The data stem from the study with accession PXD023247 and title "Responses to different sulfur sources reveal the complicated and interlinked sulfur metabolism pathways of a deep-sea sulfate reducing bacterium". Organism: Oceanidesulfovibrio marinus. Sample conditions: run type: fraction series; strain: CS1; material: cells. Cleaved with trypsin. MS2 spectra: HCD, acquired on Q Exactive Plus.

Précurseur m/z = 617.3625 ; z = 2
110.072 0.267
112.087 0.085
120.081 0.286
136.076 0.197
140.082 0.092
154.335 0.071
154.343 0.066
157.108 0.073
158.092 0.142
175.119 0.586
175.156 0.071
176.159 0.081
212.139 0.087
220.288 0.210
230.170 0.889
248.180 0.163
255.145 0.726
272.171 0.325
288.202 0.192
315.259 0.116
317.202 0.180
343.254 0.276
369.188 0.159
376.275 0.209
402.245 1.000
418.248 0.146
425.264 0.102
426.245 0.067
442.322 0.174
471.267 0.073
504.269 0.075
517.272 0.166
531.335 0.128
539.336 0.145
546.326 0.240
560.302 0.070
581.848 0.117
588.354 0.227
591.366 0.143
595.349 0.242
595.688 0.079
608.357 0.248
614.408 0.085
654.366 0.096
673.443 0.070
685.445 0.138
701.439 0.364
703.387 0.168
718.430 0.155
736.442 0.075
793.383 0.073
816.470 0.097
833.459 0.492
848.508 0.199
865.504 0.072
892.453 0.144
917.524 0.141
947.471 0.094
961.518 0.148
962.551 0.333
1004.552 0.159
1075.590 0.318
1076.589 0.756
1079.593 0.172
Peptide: [+229.1629]-STIGLFNPR - high
Modifications: a TMT 6/10/11-plex tag on the N-terminus; Chemical formula: C53[13C]4H93N14[15N]O15; Error: +2.0 ppm; Intensity explained: 42%; Backbone bonds with an ion: 8 of 8; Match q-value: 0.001; Protein match: Lipoprotein (DQK91_13625, A0A6P1ZEJ6); Taxon: Oceanidesulfovibrio marinus; Observed mass: 1232.710 Da; Termini: one end was not made by the enzyme
Identified fragments:
imm R-NH3: 112.087
imm F: 120.081
y1-H2O+: 157.108
y1-NH3+: 158.092
y1+: 175.119
tag ion: 230.170
y2-NH3+: 255.145
y2+: 272.171
b1+: 317.202
y3-NH3+: 369.188
b2+: 418.248
b3+: 531.335
b4+: 588.354
parent-H2O++: 608.357
a5+: 673.443
b5+: 701.439
y6+: 703.387
y7+: 816.470
b6+: 848.508
y8+: 917.524
b7+: 962.551